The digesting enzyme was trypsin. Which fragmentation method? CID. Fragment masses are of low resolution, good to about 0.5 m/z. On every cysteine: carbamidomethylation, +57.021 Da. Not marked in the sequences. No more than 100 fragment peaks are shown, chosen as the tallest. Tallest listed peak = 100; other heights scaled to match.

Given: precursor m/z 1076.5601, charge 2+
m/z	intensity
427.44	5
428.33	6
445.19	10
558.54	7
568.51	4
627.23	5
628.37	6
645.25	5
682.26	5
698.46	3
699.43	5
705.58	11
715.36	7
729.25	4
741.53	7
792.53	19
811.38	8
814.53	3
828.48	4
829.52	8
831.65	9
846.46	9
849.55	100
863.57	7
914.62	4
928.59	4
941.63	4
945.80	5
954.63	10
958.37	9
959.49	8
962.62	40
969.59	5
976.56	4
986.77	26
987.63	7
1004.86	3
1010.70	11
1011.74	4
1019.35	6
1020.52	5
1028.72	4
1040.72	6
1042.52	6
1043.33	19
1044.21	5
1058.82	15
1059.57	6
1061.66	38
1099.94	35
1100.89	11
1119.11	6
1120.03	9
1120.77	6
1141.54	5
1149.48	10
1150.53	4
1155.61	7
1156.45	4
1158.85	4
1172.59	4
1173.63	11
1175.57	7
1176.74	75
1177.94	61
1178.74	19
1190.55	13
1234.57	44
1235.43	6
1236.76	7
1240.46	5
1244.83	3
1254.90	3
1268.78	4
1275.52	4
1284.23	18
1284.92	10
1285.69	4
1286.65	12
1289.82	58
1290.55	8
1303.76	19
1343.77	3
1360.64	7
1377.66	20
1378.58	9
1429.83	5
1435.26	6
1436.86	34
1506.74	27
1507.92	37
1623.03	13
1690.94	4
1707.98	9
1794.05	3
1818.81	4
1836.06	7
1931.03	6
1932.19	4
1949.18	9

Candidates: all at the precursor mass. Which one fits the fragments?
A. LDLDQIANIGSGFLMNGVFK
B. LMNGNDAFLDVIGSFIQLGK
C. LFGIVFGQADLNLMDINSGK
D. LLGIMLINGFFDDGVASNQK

B, i.e. LMNGNDAFLDVIGSFIQLGK. b and y ion matches: 4 for A, 23 for B, 4 for C and 3 for D.

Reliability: 99%
Assignments:
y4: 445.19
y5: 558.54
y6: 705.58
y7: 792.53
y8: 849.55
y9: 962.62
y10: 1061.66
y11: 1176.74
y12: 1289.82
y13: 1436.86
y14: 1507.92
y15: 1623.03
y17: 1794.05
y18++: 954.63
b6: 645.25
b8: 863.57
b9: 976.56
b11: 1190.55
b12: 1303.76
b13: 1360.64
b16: 1707.98
b17: 1836.06
b18: 1949.18
y4-NH3: 428.33
b6-H2O: 627.23
b6-NH3: 628.37
b7-H2O: 698.46
b7-NH3: 699.43
b8-NH3: 846.46
b9-H2O: 958.37
b11-H2O: 1172.59
b11-NH3: 1173.63
b12-NH3: 1286.65
b13-NH3: 1343.77
b14-H2O: 1429.83
b16-NH3: 1690.94
b18-H2O: 1931.03
y11 iso1: 1177.94
b18-H2O iso1: 1932.19